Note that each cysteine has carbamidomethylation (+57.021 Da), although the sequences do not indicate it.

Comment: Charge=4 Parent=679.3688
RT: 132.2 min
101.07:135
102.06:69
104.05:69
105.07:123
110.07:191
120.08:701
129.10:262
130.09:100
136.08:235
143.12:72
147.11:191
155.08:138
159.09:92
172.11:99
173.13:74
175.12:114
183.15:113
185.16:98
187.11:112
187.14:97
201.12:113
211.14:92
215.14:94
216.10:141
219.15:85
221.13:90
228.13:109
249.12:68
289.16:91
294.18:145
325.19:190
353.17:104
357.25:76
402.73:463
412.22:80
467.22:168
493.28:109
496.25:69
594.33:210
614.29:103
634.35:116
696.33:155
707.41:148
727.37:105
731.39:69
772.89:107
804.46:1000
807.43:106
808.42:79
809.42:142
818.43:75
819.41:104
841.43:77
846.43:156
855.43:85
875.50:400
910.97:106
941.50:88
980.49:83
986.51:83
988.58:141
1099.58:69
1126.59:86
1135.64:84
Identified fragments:
y1 +K: 147.11
y2 +F: 294.18
y5 +NSV: 594.33
y6 +L: 707.41
y7 +P: 804.46
y7(2+): 402.73
y8 +A: 875.50
y9 +L: 988.58
y10 +F: 1135.64
b10: 980.49
y1-18: 129.10
y1-17: 130.09
b5-18: 467.22
b7-18(2+): 353.17
b16-17(2+): 855.43
a1: 101.07
a2: 172.11
int. LS-28: 173.13
int. PL-28: 183.15
int. SV: 187.11
int. LT-28: 187.14
int. LS: 201.12
int. PL: 211.14
int. LT: 215.14
int. TF-28: 221.13
int. LN: 228.13
int. TF: 249.12
int. PLN: 325.19
int. PLNS: 412.22
immonium E: 102.06
immonium H: 110.07
immonium F: 120.08
First choice: QAGLDTHLSGKEQLTFLAPLNSVFK 0.90
Modified residues: none | Elemental formula: C123H196N32O37 | Calculated mass: 2713.4439 Da | Matched intensity: 64% | Bond coverage: 9 of 24 | Taxon: Mus musculus | Measured neutral mass: 2713.446 Da

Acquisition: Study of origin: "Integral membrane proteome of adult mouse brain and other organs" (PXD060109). Derived from Mus musculus. Protease: trypsin.